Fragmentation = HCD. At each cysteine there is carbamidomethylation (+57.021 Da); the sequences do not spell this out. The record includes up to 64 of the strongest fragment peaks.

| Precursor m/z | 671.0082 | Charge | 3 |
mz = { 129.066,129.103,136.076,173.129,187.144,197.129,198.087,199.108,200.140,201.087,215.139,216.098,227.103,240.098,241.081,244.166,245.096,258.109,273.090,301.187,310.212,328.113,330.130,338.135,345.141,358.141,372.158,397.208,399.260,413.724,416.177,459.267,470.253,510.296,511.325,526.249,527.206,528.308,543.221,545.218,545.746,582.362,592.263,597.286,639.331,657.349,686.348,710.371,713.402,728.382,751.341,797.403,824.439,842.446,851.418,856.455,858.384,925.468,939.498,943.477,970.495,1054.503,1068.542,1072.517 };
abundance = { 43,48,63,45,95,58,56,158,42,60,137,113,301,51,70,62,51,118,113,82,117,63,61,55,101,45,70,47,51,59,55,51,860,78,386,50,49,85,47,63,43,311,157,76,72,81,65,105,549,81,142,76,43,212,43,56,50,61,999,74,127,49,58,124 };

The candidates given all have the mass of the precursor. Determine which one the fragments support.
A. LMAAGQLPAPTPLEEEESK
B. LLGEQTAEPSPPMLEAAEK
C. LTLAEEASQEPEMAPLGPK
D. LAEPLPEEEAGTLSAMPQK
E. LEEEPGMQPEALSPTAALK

It is C, LTLAEEASQEPEMAPLGPK.

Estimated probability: 99%
Assigned peaks: 129.103 y1-H2O, 187.144 a2, 197.129 b2-H2O, 198.087 internal-SQ-H2O, 199.108 internal-EP-CO, 201.087 internal-AE, 215.139 b2, 216.098 internal-SQ, 227.103 internal-EP, 240.098 internal-QE-H2O, 244.166 y2, 258.109 internal-QE, 301.187 y3, 310.212 b3-H2O, 330.130 internal-AEE, 345.141 internal-SQE, 358.141 internal-PEM, 399.260 b4, 416.177 internal-EASQ, 470.253 y9(2+), 510.296 b5-H2O, 511.325 y5, 528.308 b5, 582.362 y6, 639.331 b6-H2O, 657.349 b6, 710.371 b7-H2O, 713.402 y7, 728.382 b7, 797.403 b8-H2O, 824.439 y8-H2O, 842.446 y8, 925.468 b9-H2O, 939.498 y9, 943.477 b9, 1054.503 b10-H2O, 1068.542 y10, 1072.517 b10